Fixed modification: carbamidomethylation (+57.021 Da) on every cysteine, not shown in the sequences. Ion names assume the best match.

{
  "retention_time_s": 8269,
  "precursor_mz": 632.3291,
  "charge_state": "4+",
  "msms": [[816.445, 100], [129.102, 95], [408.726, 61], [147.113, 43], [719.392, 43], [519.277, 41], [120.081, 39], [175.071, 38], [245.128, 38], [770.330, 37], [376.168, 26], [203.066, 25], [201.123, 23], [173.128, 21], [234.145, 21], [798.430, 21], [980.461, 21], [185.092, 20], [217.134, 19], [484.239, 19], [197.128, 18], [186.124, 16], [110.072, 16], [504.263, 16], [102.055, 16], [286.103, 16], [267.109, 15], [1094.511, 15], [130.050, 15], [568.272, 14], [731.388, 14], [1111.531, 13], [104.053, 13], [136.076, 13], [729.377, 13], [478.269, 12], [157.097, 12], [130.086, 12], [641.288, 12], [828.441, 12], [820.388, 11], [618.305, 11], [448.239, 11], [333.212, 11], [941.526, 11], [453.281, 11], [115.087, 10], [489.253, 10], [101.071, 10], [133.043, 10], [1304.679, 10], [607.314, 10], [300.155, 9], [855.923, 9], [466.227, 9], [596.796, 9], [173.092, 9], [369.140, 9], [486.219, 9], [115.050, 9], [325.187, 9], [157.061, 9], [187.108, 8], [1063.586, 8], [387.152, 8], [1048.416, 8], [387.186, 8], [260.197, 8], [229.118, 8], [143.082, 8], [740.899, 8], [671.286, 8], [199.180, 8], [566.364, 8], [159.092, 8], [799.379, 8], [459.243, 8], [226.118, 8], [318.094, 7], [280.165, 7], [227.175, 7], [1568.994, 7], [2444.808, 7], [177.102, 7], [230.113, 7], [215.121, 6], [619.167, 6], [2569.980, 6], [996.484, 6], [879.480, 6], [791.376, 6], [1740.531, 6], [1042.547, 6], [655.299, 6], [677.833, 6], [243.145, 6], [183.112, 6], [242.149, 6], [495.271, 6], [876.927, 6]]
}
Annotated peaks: 147.113 = y_1, 234.145 = y_2, 333.212 = y_3, 448.239 = y_4, 519.277 = y_5, 719.392 = y_7, 816.445 = y_8, 408.726 = y_8++, 1304.679 = y_12, 478.269 = y_13+++, 203.066 = b_2, 641.288 = b_6, 770.330 = b_7, 980.461 = b_9, 1094.511 = b_10, 799.379 = b_14++, 855.923 = b_15++, 129.102 = y_1-H2O, 130.086 = y_1-NH3, 798.430 = y_8-H2O, 286.103 = b_3-H2O, 387.152 = b_4-H2O, 486.219 = b_5-H2O, 175.071 = a_2, 157.097 = internal PS-CO, 173.128 = internal TV-CO, 183.112 = internal TV-H2O, 185.092 = internal PS, 187.108 = internal VS, 201.123 = internal TV, 217.134 = internal PF-CO, 243.145 = internal NK, 245.128 = internal PF, 267.109 = internal HE, 300.155 = internal LAD, 325.187 = internal PIN, 376.168 = internal PFM, 387.186 = internal SLAD, 453.281 = internal PINK, 484.239 = internal PSLAD, 489.253 = internal PFML, 504.263 = internal KPFM, 102.055 = immonium E, 104.053 = immonium M, 110.072 = immonium H, 120.081 = immonium F
Plausible peptides:
1. DSTTVHEPINKPFMLPSLADVSK (prob. 99%)
Modifications: none | Theoretical neutral mass: 2525.2836 Da | Error: +1.5 ppm | Matched intensity: 69% | Bond coverage: 14 of 22 | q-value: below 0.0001 | Source protein: Glutamyl-tRNA(Gln) amidotransferase subunit A, mitochondrial (QRSL1, Q9H0R6) | Position in protein: 254-276 | Measured neutral mass: 2525.287 Da

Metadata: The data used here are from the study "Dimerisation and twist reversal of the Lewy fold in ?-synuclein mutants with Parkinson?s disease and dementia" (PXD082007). Sample: Homo sapiens. Recorded for this sample: material: brain; extract: sarkosyl-insoluble fraction; clinical group: Parkinson's disease; method: label-free LC-MS/MS, Q Exactive Plus. The proteins had been digested by trypsin. Spectra were acquired by HCD fragmentation.